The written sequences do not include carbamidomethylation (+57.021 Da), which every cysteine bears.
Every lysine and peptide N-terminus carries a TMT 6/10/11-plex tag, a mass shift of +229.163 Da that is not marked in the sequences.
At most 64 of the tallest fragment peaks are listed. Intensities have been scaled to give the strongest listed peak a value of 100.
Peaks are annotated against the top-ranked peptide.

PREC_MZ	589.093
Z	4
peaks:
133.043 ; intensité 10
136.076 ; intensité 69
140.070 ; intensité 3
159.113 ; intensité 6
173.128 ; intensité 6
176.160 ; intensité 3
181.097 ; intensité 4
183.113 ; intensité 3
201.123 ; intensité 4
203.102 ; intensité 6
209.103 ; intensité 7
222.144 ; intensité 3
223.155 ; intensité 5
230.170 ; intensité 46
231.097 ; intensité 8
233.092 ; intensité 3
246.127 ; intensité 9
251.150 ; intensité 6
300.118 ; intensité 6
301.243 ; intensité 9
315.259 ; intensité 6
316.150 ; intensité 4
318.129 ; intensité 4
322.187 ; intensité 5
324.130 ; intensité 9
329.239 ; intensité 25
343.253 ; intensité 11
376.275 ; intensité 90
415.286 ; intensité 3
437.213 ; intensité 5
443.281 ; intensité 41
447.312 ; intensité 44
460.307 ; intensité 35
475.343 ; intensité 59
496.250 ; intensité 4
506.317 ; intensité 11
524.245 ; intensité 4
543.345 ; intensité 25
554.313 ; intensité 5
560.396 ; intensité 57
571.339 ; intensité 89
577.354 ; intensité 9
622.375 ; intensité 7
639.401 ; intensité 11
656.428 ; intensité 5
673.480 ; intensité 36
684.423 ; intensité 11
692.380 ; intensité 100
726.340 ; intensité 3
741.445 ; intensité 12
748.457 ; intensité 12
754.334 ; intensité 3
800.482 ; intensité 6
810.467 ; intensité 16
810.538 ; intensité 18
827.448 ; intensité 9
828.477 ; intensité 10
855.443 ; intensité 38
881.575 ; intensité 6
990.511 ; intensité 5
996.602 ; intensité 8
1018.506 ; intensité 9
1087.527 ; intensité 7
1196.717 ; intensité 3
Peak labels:
m/z 376.275: y1
m/z 447.312: y2
m/z 560.396: y3
m/z 673.480: y4
m/z 810.538: y5
m/z 881.575: y6
m/z 996.602: y7
m/z 1196.717: y9
m/z 329.239: b1
m/z 443.281: b2
m/z 571.339: b3
m/z 684.423: b4
m/z 741.445: b5
m/z 828.477: b6
m/z 554.313: b3-17
m/z 810.467: b6-18
m/z 301.243: a1
m/z 415.286: a2
m/z 543.345: a3
m/z 656.428: a4
m/z 800.482: a6
m/z 173.128: int VT-28
m/z 183.113: int VT-18
m/z 201.123: int VT
m/z 203.102: int TE-28
m/z 209.103: int AH
m/z 223.155: int HL-28
m/z 231.097: int TE
m/z 251.150: int HL
m/z 300.118: int TES-18
m/z 316.150: int SID
m/z 318.129: int TES
m/z 322.187: int AHL
m/z 324.130: int DAH
m/z 437.213: int IDAH
m/z 230.170: intact tag
Ranked matches:
#1 VNQIGSVTESIDAHLLAK	0.99
Modified residues: only the fixed ones | Monoisotopic mass: 2352.3419 Da | Explained intensity: 59% | Backbone bonds with an ion: 14 of 17 | Order taken from the database: V7-E9, S10-I11

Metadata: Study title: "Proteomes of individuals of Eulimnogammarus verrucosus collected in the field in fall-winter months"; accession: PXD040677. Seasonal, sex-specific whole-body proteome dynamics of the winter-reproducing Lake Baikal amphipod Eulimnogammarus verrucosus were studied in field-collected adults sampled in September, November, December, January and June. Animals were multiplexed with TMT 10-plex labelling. Sample conditions: organism: Eulimnogammarus verrucosus; material: whole body; setting: lake littoral, field collected. Cleavage enzyme: trypsin. Spectrometer: Q Exactive HF. Peaks come from MaxQuant's processed lists, in which most multiply charged fragments are given as 1+.